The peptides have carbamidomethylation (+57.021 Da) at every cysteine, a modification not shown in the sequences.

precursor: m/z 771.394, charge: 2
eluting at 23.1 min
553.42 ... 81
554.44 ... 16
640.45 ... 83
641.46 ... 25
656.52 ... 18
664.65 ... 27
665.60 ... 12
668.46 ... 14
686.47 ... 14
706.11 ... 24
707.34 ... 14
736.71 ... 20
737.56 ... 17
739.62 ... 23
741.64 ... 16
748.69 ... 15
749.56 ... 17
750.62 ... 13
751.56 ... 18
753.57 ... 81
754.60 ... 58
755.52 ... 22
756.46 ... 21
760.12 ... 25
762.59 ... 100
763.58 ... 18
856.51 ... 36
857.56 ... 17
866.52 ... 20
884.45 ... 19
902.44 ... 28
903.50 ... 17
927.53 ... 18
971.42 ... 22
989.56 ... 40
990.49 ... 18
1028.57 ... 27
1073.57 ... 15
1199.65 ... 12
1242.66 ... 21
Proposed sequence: EALAENQESNLVPK
Assignment confidence: 60%
Measured neutral mass: 1540.773 Da
Fragment matches:
ion	m/z
y9	1028.57
b11	1199.65
precursor-H2O^2	762.59

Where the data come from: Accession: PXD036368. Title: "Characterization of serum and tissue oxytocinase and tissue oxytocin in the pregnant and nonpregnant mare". Sample species: Equus caballus. The digestion used trypsin. Measured on Orbitrap Fusion. Fragment tolerance: 0.5 m/z.